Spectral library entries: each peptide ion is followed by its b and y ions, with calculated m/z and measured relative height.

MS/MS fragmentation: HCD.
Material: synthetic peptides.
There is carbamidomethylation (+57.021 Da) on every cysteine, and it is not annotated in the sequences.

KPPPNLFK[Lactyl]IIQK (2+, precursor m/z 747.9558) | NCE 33
[147.113]=1995 (y1)
[226.155]=2583 (b2)
[275.171]=1913 (y2)
[323.208]=389 (b3)
[388.255]=1559 (y3)
[497.790]=1054 (b8 2+)
[501.340]=746 (y4)
[554.332]=445 (b9 2+)
[586.856]=1478 (y9 2+)
[635.382]=10000 (y10 2+)
[647.388]=359 (b6)
[683.908]=7588 (y11 2+)
[701.456]=717 (y5)
[794.456]=647 (b7)
[848.524]=1785 (y6)
[961.608]=631 (y7)
[994.572]=2129 (b8)
[1075.651]=842 (y8)
[1107.656]=3616 (b9)
[1172.704]=3730 (y9)
[1220.740]=2108 (b10)
[1269.757]=9937 (y10)
[1348.799]=627 (b11)
[1366.809]=646 (y11)

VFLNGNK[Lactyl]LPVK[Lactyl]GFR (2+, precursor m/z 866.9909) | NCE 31
[175.119]=1932 (y1)
[247.144]=4275 (b2)
[322.187]=276 (y2)
[360.228]=1008 (b3)
[379.209]=1714 (y3)
[444.769]=38 (y7 2+)
[474.271]=149 (b4)
[531.293]=294 (b5)
[579.325]=1259 (y4)
[678.393]=598 (y5)
[687.380]=172 (y11 2+)
[743.922]=188 (y12 2+)
[775.446]=10000 (y6)
[817.457]=68 (y13 2+)
[845.452]=441 (b7)
[888.530]=3430 (y7)
[958.536]=79 (b8)
[1088.646]=1520 (y8)
[1202.689]=699 (y9)
[1259.711]=1661 (y10)
[1373.754]=1385 (y11)
[1486.838]=245 (y12)

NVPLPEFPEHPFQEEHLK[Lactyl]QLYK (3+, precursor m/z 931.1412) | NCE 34
[147.113]=2144 (y1)
[214.119]=3896 (b2)
[310.176]=1720 (y2)
[311.171]=2515 (b3)
[423.260]=1598 (y3)
[424.255]=478 (b4)
[551.319]=1853 (y4)
[751.435]=2610 (y5)
[816.425]=3252 (y12 2+)
[864.519]=1153 (y6)
[884.954]=1853 (y13 2+)
[895.923]=837 (b15 2+)
[949.476]=699 (y14 2+)
[964.452]=400 (b16 2+)
[998.002]=4890 (y15 2+)
[1001.578]=1741 (y7)
[1071.536]=3091 (y16 2+)
[1130.620]=822 (y8)
[1136.058]=634 (y17 2+)
[1184.584]=5669 (y18 2+)
[1185.082]=10000 (b19 2+)
[1241.624]=489 (b20 2+)
[1259.663]=722 (y9)
[1289.652]=864 (y20 2+)
[1387.722]=721 (y10)
[1534.790]=760 (y11)
[1631.843]=5049 (y12)
[1768.902]=881 (y13)
[1994.997]=958 (y15)

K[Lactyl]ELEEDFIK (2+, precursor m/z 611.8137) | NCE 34
[147.113]=2964 (y1)
[260.197]=1797 (y2)
[326.171]=147 (y5 2+)
[330.166]=5107 (b2)
[407.265]=2273 (y3)
[443.250]=2239 (b3)
[522.292]=1536 (y4)
[572.293]=589 (b4)
[651.335]=2279 (y5)
[701.335]=392 (b5)
[780.377]=3464 (y6)
[816.362]=1014 (b6)
[893.461]=10000 (y7)
[963.431]=233 (b7)
[1022.504]=4172 (y8)